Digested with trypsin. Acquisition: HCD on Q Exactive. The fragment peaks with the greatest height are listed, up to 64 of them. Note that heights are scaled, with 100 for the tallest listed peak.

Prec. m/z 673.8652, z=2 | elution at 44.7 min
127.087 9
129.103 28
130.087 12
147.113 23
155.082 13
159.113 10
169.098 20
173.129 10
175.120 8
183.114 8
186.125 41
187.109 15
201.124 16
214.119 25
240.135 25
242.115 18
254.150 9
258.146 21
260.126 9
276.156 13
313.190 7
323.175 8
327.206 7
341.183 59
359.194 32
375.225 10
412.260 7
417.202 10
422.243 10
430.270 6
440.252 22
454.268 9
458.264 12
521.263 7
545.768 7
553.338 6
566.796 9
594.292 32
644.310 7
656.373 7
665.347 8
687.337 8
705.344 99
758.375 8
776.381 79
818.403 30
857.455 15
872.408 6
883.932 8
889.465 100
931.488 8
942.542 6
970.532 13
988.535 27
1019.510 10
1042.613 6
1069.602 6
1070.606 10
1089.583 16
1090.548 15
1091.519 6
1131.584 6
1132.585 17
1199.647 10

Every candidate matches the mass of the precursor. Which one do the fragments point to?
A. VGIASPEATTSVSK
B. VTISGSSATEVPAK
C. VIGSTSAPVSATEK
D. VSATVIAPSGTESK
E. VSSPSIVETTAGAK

(D)
Matching b and y ions: 1 for A, 4 for B, 5 for C, 11 for D and 2 for E.

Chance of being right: 99%
What each peak is: y_1-18 (129.103), y_1-17 (130.087), y_1 (147.113), a_2 (159.113), b_2-18 (169.098), int(TV-28) (173.129), int(TV-18) (183.114), b_2 (187.109), int(TV) (201.124), b_3-18 (240.135), int(PSG) (242.115), b_3 (258.146), int(SAT) (260.126), b_4-18 (341.183), b_4 (359.194), a_5 (430.270), b_5-18 (440.252), b_5 (458.264), y_5 (521.263), b_6-18 (553.338), parent-17^2 (665.347), y_7-18 (687.337), y_7 (705.344), y_8-18 (758.375), y_8 (776.381), y_9 (889.465), y_10-18 (970.532), y_10 (988.535), y_11 (1089.583)